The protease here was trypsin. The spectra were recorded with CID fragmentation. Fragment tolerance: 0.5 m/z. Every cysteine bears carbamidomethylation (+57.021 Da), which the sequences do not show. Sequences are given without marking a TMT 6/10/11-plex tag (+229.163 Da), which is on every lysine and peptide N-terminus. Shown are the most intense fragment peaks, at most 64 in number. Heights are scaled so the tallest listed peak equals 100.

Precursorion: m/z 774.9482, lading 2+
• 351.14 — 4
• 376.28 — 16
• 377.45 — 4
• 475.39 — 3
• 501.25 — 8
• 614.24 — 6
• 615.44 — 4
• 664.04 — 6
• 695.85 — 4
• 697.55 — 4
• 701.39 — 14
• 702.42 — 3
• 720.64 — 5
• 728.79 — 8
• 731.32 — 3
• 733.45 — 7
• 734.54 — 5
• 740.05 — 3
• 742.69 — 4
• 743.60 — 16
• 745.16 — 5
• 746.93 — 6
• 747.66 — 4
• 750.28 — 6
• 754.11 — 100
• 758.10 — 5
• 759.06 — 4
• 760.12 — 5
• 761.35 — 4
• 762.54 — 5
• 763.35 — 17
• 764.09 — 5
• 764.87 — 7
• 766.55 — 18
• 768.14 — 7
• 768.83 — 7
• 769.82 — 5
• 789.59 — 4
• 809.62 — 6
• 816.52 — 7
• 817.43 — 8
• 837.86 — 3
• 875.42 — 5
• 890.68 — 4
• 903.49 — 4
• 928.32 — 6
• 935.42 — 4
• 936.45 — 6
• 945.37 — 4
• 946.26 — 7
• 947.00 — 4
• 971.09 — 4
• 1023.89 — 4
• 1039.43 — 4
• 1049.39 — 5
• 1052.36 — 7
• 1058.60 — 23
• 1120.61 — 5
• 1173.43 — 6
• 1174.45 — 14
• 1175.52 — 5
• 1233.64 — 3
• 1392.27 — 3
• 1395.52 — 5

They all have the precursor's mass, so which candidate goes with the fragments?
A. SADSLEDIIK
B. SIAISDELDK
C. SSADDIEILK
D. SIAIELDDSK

B, namely SIAISDELDK. Series b and y, matched ions: 3 for A, 10 for B, 5 for C and 7 for D.

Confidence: 0.99
Annotation: 376.28 is y1, 377.45 is y1 13C, 501.25 is b3, 701.39 is b5, 702.42 is b5 13C, 733.45 is y4, 816.52 is b6, 935.42 is y6, 1058.60 is b8